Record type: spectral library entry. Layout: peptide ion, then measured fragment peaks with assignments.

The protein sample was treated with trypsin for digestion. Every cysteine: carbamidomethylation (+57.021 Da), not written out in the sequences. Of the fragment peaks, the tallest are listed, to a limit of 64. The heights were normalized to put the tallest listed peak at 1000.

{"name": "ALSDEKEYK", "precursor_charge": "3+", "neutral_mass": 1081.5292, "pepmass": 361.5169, "ions": [[102.055,54,"imm(E)"],[110.071,535],[115.050,48],[120.081,110],[129.102,1000,"y1-H2O"],[130.086,303,"y1-NH3"],[131.081,37],[136.076,275,"imm(Y)"],[144.081,320],[147.113,434,"y1"],[157.061,130],[157.133,908,"a2"],[171.091,56],[173.128,58,"internal-LS-CO"],[175.071,143,"internal-SD-CO"],[175.119,189],[185.128,159,"b2"],[187.144,64],[201.123,47,"internal-LS"],[203.066,129,"internal-SD"],[215.829,336],[223.107,36],[240.134,229,"internal-EK-H2O"],[244.129,43],[258.144,33,"internal-EK"],[261.660,57],[278.126,114],[292.124,40],[292.165,61,"y2-H2O"],[298.140,33],[304.141,43],[310.175,431,"y2"],[327.641,49],[339.676,298,"y5-H2O²⁺"],[348.681,39,"y5²⁺"],[351.167,36],[367.691,33],[369.176,65,"b4-H2O"],[385.255,113],[387.185,38,"b4"],[406.194,116,"y6²⁺"],[421.208,138,"y3-H2O"],[439.217,135,"y3"],[440.704,40,"y7-H2O²⁺"],[448.183,37],[449.710,391,"y7²⁺"],[460.202,49,"b8-NH3²⁺"],[502.215,46,"internal-DEKE"],[532.239,36],[567.311,59,"y4"],[571.235,52],[589.244,206],[696.355,159,"y5"],[811.380,111,"y6"],[898.409,143,"y7"]]}
Estimated probability: 99%

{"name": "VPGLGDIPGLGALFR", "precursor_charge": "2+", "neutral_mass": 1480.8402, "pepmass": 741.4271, "ions": [[101.071,27],[102.055,38],[110.071,31],[120.081,231,"imm(F)"],[129.102,114],[130.065,39],[130.086,39],[136.076,291],[143.117,25],[147.112,87],[155.081,144,"internal-PG"],[157.133,25],[159.091,132],[169.133,114,"a2"],[173.128,27],[175.119,139,"y1"],[187.144,136],[197.128,88,"b2"],[200.139,28],[201.123,82],[211.144,26,"internal-IP"],[215.139,83],[227.174,30],[240.134,25],[254.149,88,"b3"],[268.165,85,"internal-PGL"],[299.061,101],[325.186,77,"internal-PGLG"],[339.239,80,"a4"],[365.144,33],[367.234,27,"b4"],[386.203,25],[389.250,66],[394.208,185],[422.202,114],[440.213,256,"internal-PGLGD"],[506.309,26,"y4"],[518.292,76],[525.300,36],[535.289,27],[539.281,77,"b6"],[553.297,83,"internal-PGLGDI"],[563.328,72,"y5"],[624.369,86,"a7"],[652.365,31,"b7"],[665.359,75],[691.891,349,"y14²⁺"],[707.854,36],[733.431,32,"y7"],[762.406,30],[778.438,38],[779.421,37],[814.808,90],[815.809,122],[830.487,1000,"y8"],[893.478,30],[934.497,34],[943.574,216,"y9"],[957.379,26],[975.537,98],[1058.593,93,"y10"],[1115.618,282,"y11"],[1228.702,34,"y12"],[1285.724,169,"y13"]]}
Estimated probability: 99%